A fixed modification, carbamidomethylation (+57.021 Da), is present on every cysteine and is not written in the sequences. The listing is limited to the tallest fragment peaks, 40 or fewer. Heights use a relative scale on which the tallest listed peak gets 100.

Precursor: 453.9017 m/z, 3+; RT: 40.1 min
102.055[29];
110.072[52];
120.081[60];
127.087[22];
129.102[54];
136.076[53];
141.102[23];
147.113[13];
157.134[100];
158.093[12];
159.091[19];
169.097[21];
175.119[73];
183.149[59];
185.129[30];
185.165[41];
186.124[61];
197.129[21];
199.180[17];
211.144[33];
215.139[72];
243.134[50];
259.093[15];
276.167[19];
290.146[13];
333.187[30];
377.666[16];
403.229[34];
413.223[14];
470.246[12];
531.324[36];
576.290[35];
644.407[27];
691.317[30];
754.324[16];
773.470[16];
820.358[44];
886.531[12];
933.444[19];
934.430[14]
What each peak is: 102.055 -> immonium E, 110.072 -> immonium H, 136.076 -> immonium Y, 157.134 -> a_2, 158.093 -> y_1-NH3, 175.119 -> y_1, 185.129 -> b_2, 276.167 -> y_2, 413.223 -> y_3, 576.290 -> y_4, 691.317 -> y_5, 820.358 -> y_6, 933.444 -> y_7
Assignment: ALELLEDYHTR (99%)
Molecular formula: C60H94N16O20; Theoretical neutral mass: 1358.6830 Da; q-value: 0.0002; Observed mass: 1358.683 Da; Residues whose order the peaks leave open: A1-L2, E3-L4

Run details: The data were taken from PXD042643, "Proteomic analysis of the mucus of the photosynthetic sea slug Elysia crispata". The material is from Elysia crispata. Sample details: material: mucus; time: adult. The digest was prepared with trypsin. Tandem mass spectra were obtained on Q Exactive by means of HCD fragmentation.